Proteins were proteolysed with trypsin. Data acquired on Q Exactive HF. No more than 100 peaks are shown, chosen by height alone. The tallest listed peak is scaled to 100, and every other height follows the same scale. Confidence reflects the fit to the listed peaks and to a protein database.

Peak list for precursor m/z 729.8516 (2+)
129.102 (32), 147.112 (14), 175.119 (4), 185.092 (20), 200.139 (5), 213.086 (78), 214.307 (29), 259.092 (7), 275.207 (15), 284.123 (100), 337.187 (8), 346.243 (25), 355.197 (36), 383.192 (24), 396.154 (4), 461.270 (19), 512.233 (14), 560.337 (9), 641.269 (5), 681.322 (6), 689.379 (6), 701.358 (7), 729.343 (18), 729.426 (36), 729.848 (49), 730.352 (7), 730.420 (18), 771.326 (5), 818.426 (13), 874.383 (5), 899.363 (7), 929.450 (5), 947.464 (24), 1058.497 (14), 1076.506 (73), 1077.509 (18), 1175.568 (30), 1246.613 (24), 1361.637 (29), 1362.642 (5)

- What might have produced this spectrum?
  PDAVEEEEVDAKK 0.99

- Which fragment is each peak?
  y1 (147.112) | y2 (275.207) | y3 (346.243) | y4 (461.270) | y5 (560.337) | y6 (689.379) | y7 (818.426) | y8 (947.464) | y9 (1076.506) | y10 (1175.568) | y11 (1246.613) | y12 (1361.637) | y12^2+ (681.322) | b2 (213.086) | b3 (284.123) | b4 (383.192) | b5 (512.233) | b6 (641.269) | b8 (899.363) | y1-H2O (129.102) | y8-H2O (929.450) | y9-H2O (1058.497) | a2 (185.092) | a4 (355.197) | precursor^2+ (729.848) | internal AK (200.139) | internal EE (259.092) | precursor^2+ isotope (730.352) | y9 isotope (1077.509) | y12 isotope (1362.642)